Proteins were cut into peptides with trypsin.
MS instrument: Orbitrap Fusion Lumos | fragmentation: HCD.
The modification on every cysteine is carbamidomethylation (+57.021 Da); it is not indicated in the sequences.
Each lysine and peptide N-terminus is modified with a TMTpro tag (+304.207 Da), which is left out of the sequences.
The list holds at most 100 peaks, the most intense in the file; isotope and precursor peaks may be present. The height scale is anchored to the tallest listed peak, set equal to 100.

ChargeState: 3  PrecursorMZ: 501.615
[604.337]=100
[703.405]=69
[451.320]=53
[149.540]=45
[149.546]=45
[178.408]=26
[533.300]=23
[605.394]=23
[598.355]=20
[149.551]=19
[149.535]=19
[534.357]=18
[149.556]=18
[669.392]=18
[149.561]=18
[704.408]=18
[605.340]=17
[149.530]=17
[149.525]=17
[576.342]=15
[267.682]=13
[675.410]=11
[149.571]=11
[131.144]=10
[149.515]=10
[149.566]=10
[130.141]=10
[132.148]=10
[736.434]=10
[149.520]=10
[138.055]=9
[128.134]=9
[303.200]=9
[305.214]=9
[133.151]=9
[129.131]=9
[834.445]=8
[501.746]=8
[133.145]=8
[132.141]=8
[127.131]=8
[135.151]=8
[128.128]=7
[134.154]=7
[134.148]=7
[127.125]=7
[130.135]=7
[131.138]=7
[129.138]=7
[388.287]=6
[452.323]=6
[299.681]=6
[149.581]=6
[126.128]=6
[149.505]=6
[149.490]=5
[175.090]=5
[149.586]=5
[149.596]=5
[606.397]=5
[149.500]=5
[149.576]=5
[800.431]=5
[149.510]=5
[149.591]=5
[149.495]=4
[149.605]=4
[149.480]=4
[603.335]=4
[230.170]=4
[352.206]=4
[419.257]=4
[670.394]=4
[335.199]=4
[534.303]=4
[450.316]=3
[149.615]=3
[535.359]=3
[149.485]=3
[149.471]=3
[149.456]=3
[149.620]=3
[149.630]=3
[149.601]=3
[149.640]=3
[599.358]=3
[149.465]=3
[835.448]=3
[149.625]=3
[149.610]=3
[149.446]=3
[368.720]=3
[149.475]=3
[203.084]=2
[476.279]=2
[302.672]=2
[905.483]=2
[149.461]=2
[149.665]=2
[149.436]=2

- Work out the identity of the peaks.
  {"451.320": "y1 +K", "598.355": "y2 +M[Oxidation]", "299.681": "y2 2+", "669.392": "y3 +A", "335.199": "y3 2+", "800.431": "y4 +M", "419.257": "b1 +N", "476.279": "b2 +G", "533.300": "b3 +G", "604.337": "b4 +A", "703.405": "b5 +V", "834.445": "b6 +M", "905.483": "b7 +A", "534.357": "y2-CH4SO", "267.682": "y2-CH4SO 2+", "605.394": "y3-CH4SO", "303.200": "y3-CH4SO 2+", "736.434": "y4-CH4SO", "576.342": "a4", "675.410": "a5", "305.214": "cleaved tag", "126.128": "reporter ion", "127.125": "reporter ion", "127.131": "reporter ion", "128.128": "reporter ion", "128.134": "reporter ion", "129.131": "reporter ion", "129.138": "reporter ion", "130.135": "reporter ion", "130.141": "reporter ion", "131.138": "reporter ion", "131.144": "reporter ion", "132.141": "reporter ion", "132.148": "reporter ion", "133.145": "reporter ion", "133.151": "reporter ion", "134.148": "reporter ion", "134.154": "reporter ion", "135.151": "reporter ion", "452.323": "y1 M+1", "534.303": "b3 M+1", "535.359": "y2-CH4SO M+1", "599.358": "y2 M+1", "605.340": "b4 M+1", "606.397": "y3-CH4SO M+1", "670.394": "y3 M+1", "704.408": "b5 M+1", "835.448": "b6 M+1"}

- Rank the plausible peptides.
  NGGAVMAM[Oxidation]K, probability 0.99

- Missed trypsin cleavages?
  None present.

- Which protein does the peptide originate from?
  Proteasome subunit beta type-3 (PSMB3, P49720), residues 7 to 15.

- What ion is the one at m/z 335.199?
  m/z 335.199 represents y3 2+, namely the last 3 residues (AMK), charge 2+.

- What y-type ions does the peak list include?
  y1, y2, y3 and y4.